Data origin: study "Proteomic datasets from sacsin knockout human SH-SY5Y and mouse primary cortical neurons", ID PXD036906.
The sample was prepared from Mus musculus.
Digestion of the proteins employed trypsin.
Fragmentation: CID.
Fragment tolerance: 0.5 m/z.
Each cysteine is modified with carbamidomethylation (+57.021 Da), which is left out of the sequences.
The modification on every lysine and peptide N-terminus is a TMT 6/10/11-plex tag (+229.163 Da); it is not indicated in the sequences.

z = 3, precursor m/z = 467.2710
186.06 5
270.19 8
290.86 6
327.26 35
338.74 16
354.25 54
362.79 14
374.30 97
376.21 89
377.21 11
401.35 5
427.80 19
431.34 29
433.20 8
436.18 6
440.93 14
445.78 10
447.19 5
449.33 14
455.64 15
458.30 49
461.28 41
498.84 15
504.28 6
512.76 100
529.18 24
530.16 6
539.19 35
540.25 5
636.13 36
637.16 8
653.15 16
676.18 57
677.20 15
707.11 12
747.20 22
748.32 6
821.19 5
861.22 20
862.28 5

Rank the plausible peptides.
DLAFANYK
Posterior probability: 99%

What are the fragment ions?
270.19 (y2 2+), 327.26 (y3 2+), 338.74 (b4 2+), 362.79 (y4 2+), 374.30 (b5 2+), 376.21 (y1), 377.21 (y1 isotope), 431.34 (b6 2+), 436.18 (y5 2+), 458.30 (b2), 461.28 (p-H2O 3+), 512.76 (b7 2+), 529.18 (b3), 530.16 (b3 isotope), 539.19 (y2), 540.25 (y2 isotope), 653.15 (y3), 676.18 (b4), 677.20 (b4 isotope), 747.20 (b5), 748.32 (b5 isotope), 861.22 (b6), 862.28 (b6 isotope)